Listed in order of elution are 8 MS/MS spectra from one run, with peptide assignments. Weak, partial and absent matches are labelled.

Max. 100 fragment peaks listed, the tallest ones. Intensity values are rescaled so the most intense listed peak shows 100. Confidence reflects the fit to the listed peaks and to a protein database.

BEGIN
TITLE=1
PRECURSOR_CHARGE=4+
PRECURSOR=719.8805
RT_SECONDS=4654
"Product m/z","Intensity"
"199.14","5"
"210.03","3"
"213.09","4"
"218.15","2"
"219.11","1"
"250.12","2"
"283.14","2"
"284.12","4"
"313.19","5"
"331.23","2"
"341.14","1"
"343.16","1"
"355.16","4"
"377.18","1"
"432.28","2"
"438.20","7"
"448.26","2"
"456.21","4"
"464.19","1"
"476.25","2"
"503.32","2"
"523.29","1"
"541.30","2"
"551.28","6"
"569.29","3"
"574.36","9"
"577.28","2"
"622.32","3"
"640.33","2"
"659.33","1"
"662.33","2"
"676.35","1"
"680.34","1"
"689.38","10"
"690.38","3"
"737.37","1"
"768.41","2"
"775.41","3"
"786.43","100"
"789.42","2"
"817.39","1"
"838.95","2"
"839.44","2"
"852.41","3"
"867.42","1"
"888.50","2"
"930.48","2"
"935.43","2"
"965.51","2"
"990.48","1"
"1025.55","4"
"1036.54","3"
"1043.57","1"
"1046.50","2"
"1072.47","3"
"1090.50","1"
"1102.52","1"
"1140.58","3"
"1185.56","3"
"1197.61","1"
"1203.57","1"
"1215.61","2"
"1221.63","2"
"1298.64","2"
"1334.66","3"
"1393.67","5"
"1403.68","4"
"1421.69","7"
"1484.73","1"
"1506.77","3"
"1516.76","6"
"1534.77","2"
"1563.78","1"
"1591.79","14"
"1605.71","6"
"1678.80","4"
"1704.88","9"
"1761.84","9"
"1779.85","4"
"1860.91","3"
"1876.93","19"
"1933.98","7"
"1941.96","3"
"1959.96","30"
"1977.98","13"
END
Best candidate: VVNYWLLHN[+0.9840]GHSIGIGDTIPDAATIAK
Conf.: very strong
Calculated mass: 2875.4868 Da; Share of listed intensity explained: 70%; Species: Sordaria macrospora
Fragment ions: 199.14 b2; 213.09 int PD; 218.15 y2; 284.12 int PDA; 313.19 b3; 331.23 y3; 343.16 int GIGD; 355.16 int PDAA; 377.18 int VNY; 432.28 y4; 448.26 a4; 456.21 int PDAAT; 464.19 int NYW; 476.25 b4; 503.32 y5; 569.29 int PDAATI; 574.36 y6; 577.28 int NYWL; 659.33 b11-NH3 2+; 662.33 b5; 689.38 y7; 775.41 b6; 786.43 y8; 888.50 b7; 1025.55 b8; 1140.58 b9; 1197.61 b10; 1334.66 b11; 1403.68 b12-H2O; 1421.69 b12; 1516.76 b13-H2O; 1534.77 b13; 1591.79 b14; 1704.88 b15; 1876.93 b17; 1959.96 b18-H2O; 1977.98 b18

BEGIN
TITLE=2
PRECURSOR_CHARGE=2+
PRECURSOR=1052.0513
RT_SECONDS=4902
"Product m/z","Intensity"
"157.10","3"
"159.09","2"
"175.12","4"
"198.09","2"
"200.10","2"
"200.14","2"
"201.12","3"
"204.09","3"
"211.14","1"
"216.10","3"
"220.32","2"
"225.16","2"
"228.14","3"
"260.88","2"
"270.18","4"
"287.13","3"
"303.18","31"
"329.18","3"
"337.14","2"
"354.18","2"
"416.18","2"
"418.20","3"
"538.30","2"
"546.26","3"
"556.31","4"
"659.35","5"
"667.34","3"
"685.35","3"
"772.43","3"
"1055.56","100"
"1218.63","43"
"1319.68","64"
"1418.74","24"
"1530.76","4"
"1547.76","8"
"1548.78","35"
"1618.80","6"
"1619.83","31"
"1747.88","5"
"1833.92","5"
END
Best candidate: GVLSQAEVTYPWLLQDGAR
Conf.: very strong
Calculated mass: 2102.0797 Da; Share of listed intensity explained: 79%; Species: Sordaria macrospora
Fragment ions: 157.10 b2; 159.09 imm(W); 175.12 y1; 198.09 int SQ-H2O; 200.10 int QA; 201.12 int LS; 216.10 int SQ; 270.18 b3; 287.13 int SQA; 303.18 y3; 329.18 int LSQ; 416.18 int SQAE; 418.20 y4; 538.30 b6-H2O; 546.26 y5; 556.31 b6; 659.35 y6; 667.34 b7-H2O; 685.35 b7; 772.43 y7; 1055.56 y9; 1218.63 y10; 1319.68 y11; 1418.74 y12; 1530.76 y13-NH3; 1547.76 y13; 1618.80 y14; 1833.92 y16

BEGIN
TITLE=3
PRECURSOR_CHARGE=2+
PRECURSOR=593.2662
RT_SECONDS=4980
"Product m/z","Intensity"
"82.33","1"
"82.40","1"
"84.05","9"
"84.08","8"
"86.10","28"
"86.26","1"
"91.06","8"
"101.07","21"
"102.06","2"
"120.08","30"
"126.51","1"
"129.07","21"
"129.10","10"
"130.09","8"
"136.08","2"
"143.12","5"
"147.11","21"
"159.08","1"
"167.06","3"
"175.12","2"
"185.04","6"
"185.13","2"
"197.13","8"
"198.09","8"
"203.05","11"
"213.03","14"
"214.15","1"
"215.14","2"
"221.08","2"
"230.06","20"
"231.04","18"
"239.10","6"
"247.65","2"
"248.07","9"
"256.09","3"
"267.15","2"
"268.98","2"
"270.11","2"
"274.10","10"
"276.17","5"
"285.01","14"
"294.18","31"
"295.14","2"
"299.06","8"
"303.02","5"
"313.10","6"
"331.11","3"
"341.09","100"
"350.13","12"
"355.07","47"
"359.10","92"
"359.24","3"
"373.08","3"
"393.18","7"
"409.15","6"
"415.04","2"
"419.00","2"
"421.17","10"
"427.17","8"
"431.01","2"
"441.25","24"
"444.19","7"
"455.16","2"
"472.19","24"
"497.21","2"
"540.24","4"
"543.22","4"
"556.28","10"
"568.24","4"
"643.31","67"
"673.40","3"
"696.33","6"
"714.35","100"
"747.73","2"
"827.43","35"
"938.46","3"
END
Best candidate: C[+57.0215]SQ[-17.0265]LASDFFK
Conf.: moderate
Fragment ions: 84.08 imm(K-NH3); 86.10 imm(L/I); 120.08 imm(F); 129.10 y1-H2O; 130.09 y1-NH3; 147.11 y1; 159.08 int AS; 185.13 int LA; 230.06 b2-H2O; 248.07 b2; 256.09 int ASD-H2O; 267.15 int FF-CO; 274.10 int ASD; 276.17 y2-H2O; 294.18 y2; 295.14 int FF; 331.11 a3; 341.09 b3-H2O; 350.13 int SDF; 359.10 b3; 421.17 int ASDF; 441.25 y3; 444.19 a4; 455.16 b4-NH3; 472.19 b4; 543.22 b5; 556.28 y4; 643.31 y5; 696.33 y6-H2O; 714.35 y6; 827.43 y7; 938.46 y8

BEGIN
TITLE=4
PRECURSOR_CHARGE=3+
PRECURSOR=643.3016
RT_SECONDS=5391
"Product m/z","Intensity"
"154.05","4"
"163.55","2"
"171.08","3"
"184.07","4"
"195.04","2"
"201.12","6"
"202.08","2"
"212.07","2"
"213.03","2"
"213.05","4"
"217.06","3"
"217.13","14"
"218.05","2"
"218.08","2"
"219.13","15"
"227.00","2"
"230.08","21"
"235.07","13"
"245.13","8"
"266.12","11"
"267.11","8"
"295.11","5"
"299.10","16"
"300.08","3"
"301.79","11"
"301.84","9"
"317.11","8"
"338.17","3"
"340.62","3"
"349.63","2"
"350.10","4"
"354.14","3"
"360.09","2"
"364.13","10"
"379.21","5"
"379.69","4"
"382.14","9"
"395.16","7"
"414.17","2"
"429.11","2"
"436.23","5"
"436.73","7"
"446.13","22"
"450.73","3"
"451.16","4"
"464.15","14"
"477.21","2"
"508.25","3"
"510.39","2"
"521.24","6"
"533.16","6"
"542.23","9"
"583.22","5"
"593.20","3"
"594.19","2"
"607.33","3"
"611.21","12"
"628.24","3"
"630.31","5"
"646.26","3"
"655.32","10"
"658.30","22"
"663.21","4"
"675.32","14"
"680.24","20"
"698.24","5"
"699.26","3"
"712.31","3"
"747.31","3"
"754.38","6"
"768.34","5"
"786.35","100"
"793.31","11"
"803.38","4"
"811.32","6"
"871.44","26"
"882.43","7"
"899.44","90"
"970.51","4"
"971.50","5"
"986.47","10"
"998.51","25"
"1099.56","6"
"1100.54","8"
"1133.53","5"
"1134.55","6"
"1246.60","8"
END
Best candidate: NDSM[+15.9949]FSLPFFEHQLVT
Conf.: strong
Calculated mass: 1926.8822 Da; Share of listed intensity explained: 48%; Species: Sordaria macrospora
Fragment ions: 201.12 y2-H2O; 202.08 a2; 212.07 b2-H2O; 213.05 b2-NH3; 219.13 y2; 230.08 b2; 299.10 b3-H2O; 300.08 b3-NH3; 317.11 b3; 350.10 int DSM[+15.9949]; 364.13 int SM[+15.9949]F-H2O; 379.21 int HQL; 382.14 int SM[+15.9949]F; 395.16 int EHQ; 446.13 b4-H2O; 464.15 b4; 508.25 int EHQL; 521.24 int PFFE; 542.23 int FEHQ; 583.22 a5; 593.20 b5-H2O; 594.19 b5-NH3; 607.33 y10-NH3 2+; 611.21 b5; 658.30 int PFFEH; 680.24 b6-H2O; 698.24 b6; 786.35 int PFFEHQ; 793.31 b7-H2O; 811.32 b7; 1099.56 y9-H2O; 1100.54 y9-NH3

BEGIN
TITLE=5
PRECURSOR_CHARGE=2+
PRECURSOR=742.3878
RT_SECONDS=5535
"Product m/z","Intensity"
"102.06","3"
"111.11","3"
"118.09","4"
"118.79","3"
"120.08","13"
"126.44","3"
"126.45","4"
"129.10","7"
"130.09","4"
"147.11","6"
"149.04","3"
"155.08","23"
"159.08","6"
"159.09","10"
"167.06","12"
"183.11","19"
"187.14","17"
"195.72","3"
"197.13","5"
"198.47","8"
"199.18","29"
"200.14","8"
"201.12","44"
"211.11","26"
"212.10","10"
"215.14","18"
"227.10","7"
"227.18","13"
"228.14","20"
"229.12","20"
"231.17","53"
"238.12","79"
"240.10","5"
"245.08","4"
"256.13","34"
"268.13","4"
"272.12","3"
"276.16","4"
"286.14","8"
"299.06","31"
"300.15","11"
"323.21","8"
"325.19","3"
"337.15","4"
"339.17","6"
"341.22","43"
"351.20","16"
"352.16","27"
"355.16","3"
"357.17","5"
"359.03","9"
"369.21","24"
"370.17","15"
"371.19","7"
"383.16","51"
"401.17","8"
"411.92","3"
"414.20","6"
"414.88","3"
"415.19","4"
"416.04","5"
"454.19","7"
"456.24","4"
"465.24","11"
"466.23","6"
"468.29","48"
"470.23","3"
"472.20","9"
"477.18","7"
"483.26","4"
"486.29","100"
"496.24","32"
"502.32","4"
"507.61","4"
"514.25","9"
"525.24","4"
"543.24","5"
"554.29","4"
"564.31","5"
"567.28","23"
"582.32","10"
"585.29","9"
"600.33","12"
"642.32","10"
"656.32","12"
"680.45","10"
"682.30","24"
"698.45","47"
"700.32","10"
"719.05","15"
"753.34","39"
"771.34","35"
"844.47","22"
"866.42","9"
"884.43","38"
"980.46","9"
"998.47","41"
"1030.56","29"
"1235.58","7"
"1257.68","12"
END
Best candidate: EVGDLADAINPGTLV
Conf.: very strong
Calculated mass: 1482.7566 Da; Share of listed intensity explained: 63%; Species: Sordaria macrospora
Fragment ions: 102.06 a1; 118.09 y1; 155.08 int PG; 159.08 int GT; 187.14 int TL-CO; 197.13 int TL-H2O; 200.14 int IN-CO; 201.12 a2; 211.11 b2-H2O; 212.10 int NP; 215.14 int TL; 228.14 int IN; 229.12 b2; 231.17 y2; 238.12 int PGT-H2O; 256.13 int PGT; 268.13 b3-H2O; 272.12 int VGD; 286.14 b3; 300.15 int DLA; 325.19 int INP; 357.17 int GDLA; 369.21 int PGTL; 370.17 int NPGT; 371.19 int LADA; 383.16 b4-H2O; 401.17 b4; 468.29 y5-H2O; 486.29 y5; 496.24 b5-H2O; 514.25 b5; 567.28 b6-H2O; 582.32 y6-H2O; 585.29 b6; 600.33 y6; 682.30 b7-H2O; 700.32 b7; 753.34 b8-H2O; 771.34 b8; 866.42 b9-H2O; 884.43 b9; 980.46 b10-H2O; 998.47 b10; 1235.58 b13-H2O

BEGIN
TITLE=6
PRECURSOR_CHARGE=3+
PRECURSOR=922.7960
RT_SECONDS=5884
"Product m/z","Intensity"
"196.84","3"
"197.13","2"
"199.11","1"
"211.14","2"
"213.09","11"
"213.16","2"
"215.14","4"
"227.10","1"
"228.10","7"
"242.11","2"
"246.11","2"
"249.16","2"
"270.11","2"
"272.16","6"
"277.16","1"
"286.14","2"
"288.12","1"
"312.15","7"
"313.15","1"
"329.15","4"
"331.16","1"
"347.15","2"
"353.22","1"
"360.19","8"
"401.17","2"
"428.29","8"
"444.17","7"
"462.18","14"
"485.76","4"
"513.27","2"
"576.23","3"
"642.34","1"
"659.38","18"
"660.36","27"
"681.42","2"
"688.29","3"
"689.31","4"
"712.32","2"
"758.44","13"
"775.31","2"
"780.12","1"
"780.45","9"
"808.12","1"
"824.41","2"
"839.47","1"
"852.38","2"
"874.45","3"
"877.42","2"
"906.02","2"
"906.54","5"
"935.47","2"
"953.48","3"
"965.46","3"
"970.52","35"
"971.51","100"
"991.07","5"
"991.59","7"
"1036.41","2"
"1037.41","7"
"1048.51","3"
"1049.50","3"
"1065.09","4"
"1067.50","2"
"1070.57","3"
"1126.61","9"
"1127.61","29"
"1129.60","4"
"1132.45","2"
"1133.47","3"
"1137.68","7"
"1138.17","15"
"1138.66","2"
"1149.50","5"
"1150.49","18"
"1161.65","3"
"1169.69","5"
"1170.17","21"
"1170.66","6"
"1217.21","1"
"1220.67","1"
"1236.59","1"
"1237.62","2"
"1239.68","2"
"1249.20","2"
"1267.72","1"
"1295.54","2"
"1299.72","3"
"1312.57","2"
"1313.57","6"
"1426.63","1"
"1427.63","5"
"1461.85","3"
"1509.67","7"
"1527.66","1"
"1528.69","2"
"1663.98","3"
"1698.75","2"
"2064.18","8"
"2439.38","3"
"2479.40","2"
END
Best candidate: SSATDPESN[+0.9840]FIYLTIGVPDVPTSNLK
Conf.: strong
Calculated mass: 2765.3647 Da; Share of listed intensity explained: 33%; Species: Sordaria macrospora
Fragment ions: 228.10 b3-H2O; 246.11 b3; 270.11 int ATD-H2O; 272.16 int TIG; 286.14 int PTS; 288.12 int ATD; 312.15 int VPD; 329.15 b4-H2O; 347.15 b4; 444.17 b5-H2O; 462.18 b5; 485.76 y9 2+; 513.27 int PTSNL; 642.34 y6-NH3; 659.38 y6; 688.29 b7; 689.31 int PESN[+0.9840]FI; 758.44 y7; 775.31 b8; 953.48 y9-NH3; 970.52 y9; 1037.41 b10; 1126.61 y11; 1133.47 b11-NH3; 1150.49 b11; 1239.68 y12; 1295.54 b12-H2O; 1313.57 b12; 1426.63 b13; 1509.67 b14-H2O; 1527.66 b14

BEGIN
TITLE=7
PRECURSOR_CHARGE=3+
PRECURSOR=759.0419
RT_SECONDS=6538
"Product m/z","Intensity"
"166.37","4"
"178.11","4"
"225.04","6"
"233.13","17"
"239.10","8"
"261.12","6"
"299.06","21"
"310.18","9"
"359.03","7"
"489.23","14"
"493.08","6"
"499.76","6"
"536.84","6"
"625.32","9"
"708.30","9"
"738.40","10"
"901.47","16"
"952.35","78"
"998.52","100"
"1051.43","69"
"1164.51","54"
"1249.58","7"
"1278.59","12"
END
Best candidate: NGSGLDAAEDVLLPYLDSLYK with a sodium ion in place of a proton (+21.982 Da) (unlocalised)
Conf.: weak
Fragment ions: 233.13 int PY-CO; 261.12 int PY; 310.18 y2; 489.23 int PYLD; 499.76 y8 2+; 625.32 y5; 708.30 b8; 738.40 y6; 901.47 y7; 952.35 b10; 998.52 y8; 1051.43 b11; 1164.51 b12

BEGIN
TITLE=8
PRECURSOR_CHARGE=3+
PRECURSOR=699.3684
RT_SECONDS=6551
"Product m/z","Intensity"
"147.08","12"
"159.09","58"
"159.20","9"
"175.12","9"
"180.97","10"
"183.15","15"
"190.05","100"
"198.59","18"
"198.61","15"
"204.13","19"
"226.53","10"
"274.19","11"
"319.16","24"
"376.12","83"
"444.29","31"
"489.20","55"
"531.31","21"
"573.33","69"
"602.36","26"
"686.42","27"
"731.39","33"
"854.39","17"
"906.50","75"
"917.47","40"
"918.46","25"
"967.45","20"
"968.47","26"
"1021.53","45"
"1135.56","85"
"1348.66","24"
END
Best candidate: LGPINDDELLVWEAVIN[+0.9840]GK
Conf.: strong
Calculated mass: 2095.0837 Da; Share of listed intensity explained: 26%; Species: Sordaria macrospora
Fragment ions: 159.09 imm(W); 204.13 y2; 319.16 y3; 531.31 y5; 602.36 y6; 731.39 y7; 854.39 b8; 917.47 y8; 1348.66 b12-NH3

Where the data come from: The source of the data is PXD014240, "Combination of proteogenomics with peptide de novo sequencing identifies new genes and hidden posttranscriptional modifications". Biological source: Sordaria macrospora. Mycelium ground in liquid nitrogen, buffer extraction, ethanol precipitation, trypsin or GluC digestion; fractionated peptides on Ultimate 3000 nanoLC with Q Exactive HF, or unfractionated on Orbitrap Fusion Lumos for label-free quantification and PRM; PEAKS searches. Conditions of this sample: strain: R19027 (wild type); genotype: wild type; genome: PRJNA391581; material: mycelium; time: 7 days; medium: BMM liquid medium; method: trypsin digestion, pH 8. Enzyme: trypsin.